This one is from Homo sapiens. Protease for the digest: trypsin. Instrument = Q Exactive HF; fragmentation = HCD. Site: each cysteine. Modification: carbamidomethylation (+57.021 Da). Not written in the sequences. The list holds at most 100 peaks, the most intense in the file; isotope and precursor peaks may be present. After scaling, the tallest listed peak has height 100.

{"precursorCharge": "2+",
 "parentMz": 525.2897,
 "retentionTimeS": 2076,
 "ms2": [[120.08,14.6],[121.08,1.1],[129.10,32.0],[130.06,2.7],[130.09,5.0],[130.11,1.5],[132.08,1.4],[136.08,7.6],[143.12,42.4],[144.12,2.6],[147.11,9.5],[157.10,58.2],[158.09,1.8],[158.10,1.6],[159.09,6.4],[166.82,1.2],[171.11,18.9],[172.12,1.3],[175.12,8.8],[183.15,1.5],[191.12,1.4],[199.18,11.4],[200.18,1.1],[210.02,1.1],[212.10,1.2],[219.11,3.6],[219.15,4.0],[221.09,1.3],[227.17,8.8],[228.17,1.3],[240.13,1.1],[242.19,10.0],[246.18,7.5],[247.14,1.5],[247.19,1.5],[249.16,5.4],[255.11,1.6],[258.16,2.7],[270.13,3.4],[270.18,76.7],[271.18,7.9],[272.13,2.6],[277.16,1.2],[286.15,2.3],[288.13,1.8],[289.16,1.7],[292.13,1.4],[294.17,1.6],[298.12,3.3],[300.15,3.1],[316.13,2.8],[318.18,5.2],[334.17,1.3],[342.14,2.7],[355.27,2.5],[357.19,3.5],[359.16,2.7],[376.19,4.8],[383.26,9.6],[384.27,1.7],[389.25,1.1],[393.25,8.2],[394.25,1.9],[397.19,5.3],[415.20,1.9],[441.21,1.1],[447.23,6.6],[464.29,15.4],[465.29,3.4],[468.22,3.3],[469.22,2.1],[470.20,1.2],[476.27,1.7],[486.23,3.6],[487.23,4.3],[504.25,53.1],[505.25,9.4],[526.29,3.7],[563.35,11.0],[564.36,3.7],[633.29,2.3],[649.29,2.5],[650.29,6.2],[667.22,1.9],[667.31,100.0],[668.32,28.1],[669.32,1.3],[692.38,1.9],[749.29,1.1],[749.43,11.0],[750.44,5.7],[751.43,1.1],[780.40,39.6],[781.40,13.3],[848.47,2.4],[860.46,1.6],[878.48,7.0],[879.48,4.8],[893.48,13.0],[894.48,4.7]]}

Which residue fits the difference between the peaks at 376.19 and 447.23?
The gap equals 71.04 and corresponds to alanine (A), which has a residue mass of 71.04.

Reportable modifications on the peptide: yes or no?
Yes; carbamylation on the N-terminus.

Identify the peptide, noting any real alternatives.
{"[Carbamyl]-LLIYGASNR": "90%"}

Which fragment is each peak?
175.12 (y1+), 289.16 (y2+), 376.19 (y3+), 447.23 (y4+), 504.25 (y5+), 667.31 (y6+), 780.40 (y7+), 893.48 (y8+), 157.10 (b1+), 270.18 (b2+), 383.26 (b3+), 158.09 (y1-NH3+), 272.13 (y2-NH3+), 359.16 (y3-NH3+), 487.23 (y5-NH3+), 650.29 (y6-NH3+), 129.10 (a1+), 242.19 (a2+), 355.27 (a3+), 199.18 (internal-LI-CO), 221.09 (internal-YG), 227.17 (internal-LI), 249.16 (internal-IY-CO), 277.16 (internal-IY), 292.13 (internal-YGA), 136.08 (imm(Y)), 130.11 (a1+ isotope), 158.10 (b1+ isotope), 200.18 (internal-LI-CO isotope), 271.18 (b2+ isotope), 384.27 (b3+ isotope), 505.25 (y5+ isotope), 668.32 (y6+ isotope), 669.32 (y6+ 2nd isotope), 781.40 (y7+ isotope), 894.48 (y8+ isotope)

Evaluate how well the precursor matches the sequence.
Referenced to the computed m/z of 525.2905, the error is -1.6 ppm.

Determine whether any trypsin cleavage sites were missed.
It has none.

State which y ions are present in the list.
y1, y2, y3, y4, y5, y6, y7 and y8.

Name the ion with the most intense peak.
m/z 667.31: y6+, the last 6 residues (YGASNR), charge 1+.